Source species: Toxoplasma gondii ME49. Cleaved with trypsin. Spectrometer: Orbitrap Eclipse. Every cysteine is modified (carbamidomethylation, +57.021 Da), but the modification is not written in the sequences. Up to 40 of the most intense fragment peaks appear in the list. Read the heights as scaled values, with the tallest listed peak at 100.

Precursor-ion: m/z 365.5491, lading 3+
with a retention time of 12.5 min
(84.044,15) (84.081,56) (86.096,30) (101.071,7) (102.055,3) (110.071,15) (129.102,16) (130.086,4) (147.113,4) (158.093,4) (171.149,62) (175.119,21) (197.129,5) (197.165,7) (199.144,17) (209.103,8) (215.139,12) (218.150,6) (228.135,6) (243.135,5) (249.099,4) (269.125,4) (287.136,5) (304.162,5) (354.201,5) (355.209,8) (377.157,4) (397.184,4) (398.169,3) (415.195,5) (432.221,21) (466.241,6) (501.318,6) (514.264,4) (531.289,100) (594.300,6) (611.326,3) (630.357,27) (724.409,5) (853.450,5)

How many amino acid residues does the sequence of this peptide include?
9 amino acid residues.

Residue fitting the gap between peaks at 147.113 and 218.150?
Here the gap is 71.037, a match for alanine (A) with its residue mass of 71.037.

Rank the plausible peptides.
  KIELQQHAK: confident, 99%

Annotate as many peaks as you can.
  84.044 imm(E-H2O)
  84.081 imm(K-NH3)
  86.096 imm(L/I)
  101.071 imm(Q)
  102.055 imm(E)
  110.071 imm(H)
  129.102 y1-H2O
  130.086 y1-NH3
  147.113 y1
  218.150 y2
  354.201 b3-NH3
  355.209 y3
  466.241 y4-NH3
  594.300 y5-NH3
  611.326 y5
  724.409 y6
  853.450 y7

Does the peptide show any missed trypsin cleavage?
Cleavage did not occur after K1; the total is 1.

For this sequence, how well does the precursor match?
theoretical_mz=365.5487; error=+1.0 ppm.

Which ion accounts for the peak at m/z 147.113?
The ion observed at m/z 147.113 is y1. It represents the last residue (K), charge 1+.

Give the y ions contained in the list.
y1, y2, y3, y5, y6 and y7.